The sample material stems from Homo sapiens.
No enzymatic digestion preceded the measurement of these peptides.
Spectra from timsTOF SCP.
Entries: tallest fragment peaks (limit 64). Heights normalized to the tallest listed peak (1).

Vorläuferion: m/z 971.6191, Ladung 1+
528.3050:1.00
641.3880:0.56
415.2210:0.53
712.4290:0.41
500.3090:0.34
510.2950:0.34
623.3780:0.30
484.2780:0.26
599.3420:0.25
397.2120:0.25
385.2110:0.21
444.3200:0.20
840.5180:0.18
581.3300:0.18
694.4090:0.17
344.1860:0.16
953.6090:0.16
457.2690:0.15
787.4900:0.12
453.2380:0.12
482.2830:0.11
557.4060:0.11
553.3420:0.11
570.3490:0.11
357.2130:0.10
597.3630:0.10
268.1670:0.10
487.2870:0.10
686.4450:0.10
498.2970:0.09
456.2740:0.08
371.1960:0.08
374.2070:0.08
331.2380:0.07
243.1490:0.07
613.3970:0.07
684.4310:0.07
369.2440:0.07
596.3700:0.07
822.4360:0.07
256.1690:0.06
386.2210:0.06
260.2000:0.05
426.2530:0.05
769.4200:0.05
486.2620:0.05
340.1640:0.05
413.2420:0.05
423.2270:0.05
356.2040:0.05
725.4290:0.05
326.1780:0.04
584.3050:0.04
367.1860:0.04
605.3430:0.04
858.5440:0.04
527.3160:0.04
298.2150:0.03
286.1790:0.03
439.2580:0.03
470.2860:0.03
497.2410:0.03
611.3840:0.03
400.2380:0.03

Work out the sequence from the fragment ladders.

The precursor has m/z 971.6191 and charge 1+, which gives a neutral mass of 970.612 Da.

y series, C-terminal residue first, counted from water plus a proton (19.018):
y2 260.2000: +241.1822 = a gap consistent with K + L/I
y3 331.2380: +71.0380 = A
y4 444.3200: +113.0820 = L/I
y5 557.4060: +113.0860 = L/I
y6 686.4450: +129.0390 = E
y7 787.4900: +101.0450 = T
Last y -> MH+ (whole peptide): 184.13 = a gap consistent with A + L/I

Here is the b series, read from the N-terminus and starting from a proton (1.007):
b(n) 286.1790: +285.1717 = a gap that this step does not resolve
b(n) 415.2210: +129.0420 = E
b(n) 528.3050: +113.0840 = L/I
b(n) 641.3880: +113.0830 = L/I
b(n) 712.4290: +71.0410 = A
b(n) 840.5180: +128.0890 = K
Last b ion to MH+ minus water: 113.09 = L/I

Combined: <184.13>TELLAKL. These steps give only the mass of each gap. Leu and Ile weigh the same, so both are written L.

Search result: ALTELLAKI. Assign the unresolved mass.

184.13 = AL (calculated 184.121)
Its calculated mass is 970.606 Da, and the precursor gives 970.612.

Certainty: 99%
Annotation: 260.2000 [y2+]; 331.2380 [y3+]; 444.3200 [y4+]; 557.4060 [y5+]; 686.4450 [y6+]; 787.4900 [y7+]; 286.1790 [b3+]; 415.2210 [b4+]; 528.3050 [b5+]; 641.3880 [b6+]; 712.4290 [b7+]; 840.5180 [b8+]; 397.2120 [b4-H2O+]; 510.2950 [b5-H2O+]; 623.3780 [b6-H2O+]; 694.4090 [b7-H2O+]; 500.3090 [a5+]; 613.3970 [a6+]; 684.4310 [a7+]; 953.6090 [parent-H2O+]; 298.2150 [internal LLA]; 326.1780 [internal LTE-H2O]; 344.1860 [internal LTE]; 457.2690 [internal LTEL]